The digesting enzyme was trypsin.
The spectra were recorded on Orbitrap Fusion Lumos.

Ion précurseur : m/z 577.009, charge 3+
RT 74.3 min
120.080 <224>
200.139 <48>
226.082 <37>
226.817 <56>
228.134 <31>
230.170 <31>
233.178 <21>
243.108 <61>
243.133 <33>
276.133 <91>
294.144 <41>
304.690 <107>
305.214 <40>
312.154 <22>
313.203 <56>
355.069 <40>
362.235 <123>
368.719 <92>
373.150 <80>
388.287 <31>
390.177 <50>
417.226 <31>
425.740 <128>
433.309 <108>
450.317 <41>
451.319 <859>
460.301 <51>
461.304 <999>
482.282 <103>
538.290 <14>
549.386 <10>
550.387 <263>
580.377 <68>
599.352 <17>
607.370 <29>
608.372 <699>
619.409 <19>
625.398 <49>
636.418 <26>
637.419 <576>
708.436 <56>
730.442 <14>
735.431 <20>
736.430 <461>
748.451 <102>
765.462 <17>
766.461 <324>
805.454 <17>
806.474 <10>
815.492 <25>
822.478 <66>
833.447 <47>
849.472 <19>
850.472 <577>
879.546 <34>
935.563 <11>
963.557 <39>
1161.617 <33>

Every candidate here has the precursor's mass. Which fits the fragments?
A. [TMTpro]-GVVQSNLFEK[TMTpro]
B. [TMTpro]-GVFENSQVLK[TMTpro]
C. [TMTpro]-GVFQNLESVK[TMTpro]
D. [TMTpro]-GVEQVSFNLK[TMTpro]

C: [TMTpro]-GVFQNLESVK[TMTpro]. How many b and y ions match? 3 for A, 4 for B, 11 for C and 3 for D.

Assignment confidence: confident
Identified fragments: y(1) at 451.319 | y(2) at 550.387 | y(3) at 637.419 | y(4) at 766.461 | y(5) at 879.546 | b(1) at 362.235 | b(2) at 461.304 | b(3) at 608.372 | b(4) at 736.430 | b(5) at 850.472 | b(6) at 963.557 | y(3)-H2O at 619.409 | y(4)-H2O at 748.451 | b(5)-NH3 at 833.447 | b(8)-H2O at 1161.617 | a(2) at 433.309 | a(3) at 580.377 | a(4) at 708.436 | a(5) at 822.478 | a(6) at 935.563 | int(NL-CO) at 200.139 | int(NL) at 228.134 | int(QN) at 243.108 | int(LE) at 243.133 | int(FQ) at 276.133 | int(FQN) at 390.177 | F immonium at 120.080 | intact tag at 305.214